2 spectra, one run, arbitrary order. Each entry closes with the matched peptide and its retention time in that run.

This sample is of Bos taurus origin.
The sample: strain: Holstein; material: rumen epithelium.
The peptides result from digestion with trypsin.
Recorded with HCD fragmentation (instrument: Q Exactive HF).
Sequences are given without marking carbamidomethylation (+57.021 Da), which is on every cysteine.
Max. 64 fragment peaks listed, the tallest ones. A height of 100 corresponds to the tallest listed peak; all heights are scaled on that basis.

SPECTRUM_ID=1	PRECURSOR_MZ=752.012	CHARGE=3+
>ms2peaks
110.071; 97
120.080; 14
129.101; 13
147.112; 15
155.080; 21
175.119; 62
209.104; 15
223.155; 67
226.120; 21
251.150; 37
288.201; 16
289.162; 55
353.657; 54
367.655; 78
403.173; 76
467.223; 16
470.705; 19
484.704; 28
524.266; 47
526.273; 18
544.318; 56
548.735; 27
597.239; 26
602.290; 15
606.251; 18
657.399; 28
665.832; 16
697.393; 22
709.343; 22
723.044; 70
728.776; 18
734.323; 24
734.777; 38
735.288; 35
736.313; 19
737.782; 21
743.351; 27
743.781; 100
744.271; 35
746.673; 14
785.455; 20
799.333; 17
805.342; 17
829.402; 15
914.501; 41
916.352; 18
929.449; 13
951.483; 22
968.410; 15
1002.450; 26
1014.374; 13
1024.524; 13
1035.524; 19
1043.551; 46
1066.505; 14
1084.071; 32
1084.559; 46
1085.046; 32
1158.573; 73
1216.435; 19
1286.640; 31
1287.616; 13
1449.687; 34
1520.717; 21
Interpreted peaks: 175.12 (y1); 288.20 (y2); 544.32 (y5); 657.40 (y6); 785.46 (y7); 914.50 (y8); 1043.55 (y9); 1158.57 (y10); 1286.64 (y11); 1449.69 (y12); 1520.72 (y13); 829.40 (y14 2+); 1002.45 (y17 2+); 251.15 (b2); 597.24 (b5); 367.66 (b6 2+); 805.34 (b7); 403.17 (b7 2+); 968.41 (b8); 484.70 (b8 2+); 548.74 (b9 2+); 606.25 (b10 2+); 735.29 (b12 2+); 799.33 (b13 2+); 223.16 (a2); 209.10 (int AH); 110.07 (immonium H)
Candidate: HIDCAHAYQN(+0.98)EEQIGQAIR
How sure: very strong
RT: 26.3 min

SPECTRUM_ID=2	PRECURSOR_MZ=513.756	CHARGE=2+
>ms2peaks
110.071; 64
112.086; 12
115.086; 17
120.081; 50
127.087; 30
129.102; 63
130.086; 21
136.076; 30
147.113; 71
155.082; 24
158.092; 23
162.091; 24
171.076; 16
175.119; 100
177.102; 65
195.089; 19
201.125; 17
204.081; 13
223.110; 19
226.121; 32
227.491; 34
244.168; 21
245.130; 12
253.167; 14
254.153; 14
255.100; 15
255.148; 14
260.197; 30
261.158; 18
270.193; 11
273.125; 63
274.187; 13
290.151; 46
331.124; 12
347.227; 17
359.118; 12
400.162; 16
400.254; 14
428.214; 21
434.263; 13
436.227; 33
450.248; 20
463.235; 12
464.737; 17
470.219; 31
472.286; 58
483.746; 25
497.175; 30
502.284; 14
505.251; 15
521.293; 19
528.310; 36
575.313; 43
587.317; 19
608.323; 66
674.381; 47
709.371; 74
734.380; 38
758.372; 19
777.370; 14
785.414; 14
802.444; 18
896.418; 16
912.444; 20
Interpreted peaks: 147.11 (y1); 260.20 (y2); 347.23 (y3); 434.26 (y4); 521.29 (y5); 608.32 (y6); 709.37 (y7); 155.08 (b1); 129.10 (y1-H2O); 130.09 (y1-NH3); 428.21 (y8-NH3 2+); 127.09 (a1); 290.15 (a2); 505.25 (p-NH3 2+); 136.08 (immonium Y)
Candidate: (+26.02)-QYTSSSSIK
How sure: strong
RT: 15.0 min